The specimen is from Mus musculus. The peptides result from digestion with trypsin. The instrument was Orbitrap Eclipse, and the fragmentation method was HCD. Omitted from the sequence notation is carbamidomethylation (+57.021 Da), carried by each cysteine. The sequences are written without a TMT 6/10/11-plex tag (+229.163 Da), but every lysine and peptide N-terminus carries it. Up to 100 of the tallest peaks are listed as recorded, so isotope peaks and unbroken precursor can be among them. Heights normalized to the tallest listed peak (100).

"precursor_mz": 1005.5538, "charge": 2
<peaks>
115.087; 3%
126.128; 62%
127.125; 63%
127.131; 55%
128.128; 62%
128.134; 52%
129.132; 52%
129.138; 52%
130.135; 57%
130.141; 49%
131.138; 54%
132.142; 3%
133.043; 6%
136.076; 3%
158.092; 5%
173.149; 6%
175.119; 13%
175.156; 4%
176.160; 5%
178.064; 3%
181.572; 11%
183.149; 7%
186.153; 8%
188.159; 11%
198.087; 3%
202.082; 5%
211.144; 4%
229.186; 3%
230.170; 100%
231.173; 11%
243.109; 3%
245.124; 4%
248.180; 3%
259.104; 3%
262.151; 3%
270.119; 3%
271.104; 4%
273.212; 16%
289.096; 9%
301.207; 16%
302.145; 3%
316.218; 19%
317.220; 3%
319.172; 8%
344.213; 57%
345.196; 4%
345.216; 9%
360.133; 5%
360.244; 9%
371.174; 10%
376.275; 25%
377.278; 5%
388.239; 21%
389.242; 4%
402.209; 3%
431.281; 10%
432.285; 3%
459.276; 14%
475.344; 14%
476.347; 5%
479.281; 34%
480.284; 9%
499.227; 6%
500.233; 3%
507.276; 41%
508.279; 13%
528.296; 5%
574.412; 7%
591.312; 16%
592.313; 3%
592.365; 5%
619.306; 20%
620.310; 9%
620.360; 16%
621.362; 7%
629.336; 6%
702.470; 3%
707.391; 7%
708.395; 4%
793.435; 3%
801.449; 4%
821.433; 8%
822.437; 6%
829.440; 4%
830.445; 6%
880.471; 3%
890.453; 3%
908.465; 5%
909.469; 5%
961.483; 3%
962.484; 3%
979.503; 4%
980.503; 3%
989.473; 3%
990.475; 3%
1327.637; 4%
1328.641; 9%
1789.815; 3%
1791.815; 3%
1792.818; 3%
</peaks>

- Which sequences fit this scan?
  NYISNSAQSNGAVVK
Confidence: 99%

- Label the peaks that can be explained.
  230.170 → cleaved tag
127.125 → reporter ion
128.128 → reporter ion
126.128 → reporter ion
344.213 → b1
130.135 → reporter ion
127.131 → reporter ion
131.138 → reporter ion
129.132 → reporter ion
128.134 → reporter ion
129.138 → reporter ion
130.141 → reporter ion
507.276 → b2
479.281 → a2
376.275 → y1
316.218 → a1
620.360 → b3
475.344 → y2
508.279 → b2 isotope
231.173 → cleaved tag isotope
480.284 → a2 isotope
345.216 → b1 isotope
821.433 → b5
707.391 → b4
621.362 → b3 isotope
574.412 → y3
822.437 → b5 isotope
377.278 → y1 isotope
908.465 → b6
592.365 → a3
909.469 → b6 isotope
476.347 → y2 isotope
708.395 → b4 isotope
979.503 → b7
980.503 → b7 isotope
702.470 → y5
880.471 → a6
259.104 → int SNG
132.142 → reporter ion isotope
136.076 → Imm-Y
317.220 → a1 isotope
793.435 → a5
243.109 → int NGA
890.453 → b6-H2O
Likely also present: ASACPLCQAELNM[+15.9949]GSR/2 at m/z 1005.47, with y1 175.119, y2 262.151, y3 319.172, b2 388.239, b3 459.276, b4 619.306, b6 829.440, b7 989.473